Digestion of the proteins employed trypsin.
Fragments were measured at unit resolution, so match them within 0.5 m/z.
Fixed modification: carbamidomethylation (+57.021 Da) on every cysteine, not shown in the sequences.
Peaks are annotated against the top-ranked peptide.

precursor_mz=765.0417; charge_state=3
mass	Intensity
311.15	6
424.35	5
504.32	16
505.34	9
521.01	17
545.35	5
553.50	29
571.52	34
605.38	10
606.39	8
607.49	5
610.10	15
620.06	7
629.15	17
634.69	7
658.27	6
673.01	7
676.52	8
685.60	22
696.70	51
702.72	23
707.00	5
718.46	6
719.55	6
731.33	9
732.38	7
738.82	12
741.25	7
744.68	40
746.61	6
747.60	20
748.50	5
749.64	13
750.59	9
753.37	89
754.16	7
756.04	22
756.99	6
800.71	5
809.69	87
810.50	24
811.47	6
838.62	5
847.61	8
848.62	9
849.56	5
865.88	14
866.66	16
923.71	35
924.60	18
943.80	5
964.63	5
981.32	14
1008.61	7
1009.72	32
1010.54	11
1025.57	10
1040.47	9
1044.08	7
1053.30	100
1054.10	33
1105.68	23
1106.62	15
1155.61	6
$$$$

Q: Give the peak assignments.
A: [(1053.30, "y20^2"), (809.69, "y15^2"), (923.71, "y17^2"), (571.52, "y11^2"), (1009.72, "y19^2"), (702.72, "y20^3"), (685.60, "y13^2"), (521.01, "y10^2"), (629.15, "y12^2"), (865.88, "y16^2"), (981.32, "y18^2"), (731.33, "y7-H2O or y21^3"), (1040.47, "y10"), (658.27, "b7-H2O")]

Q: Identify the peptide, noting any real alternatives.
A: TSSGDDITFLDTPGHAAFTALR (prob. 0.99)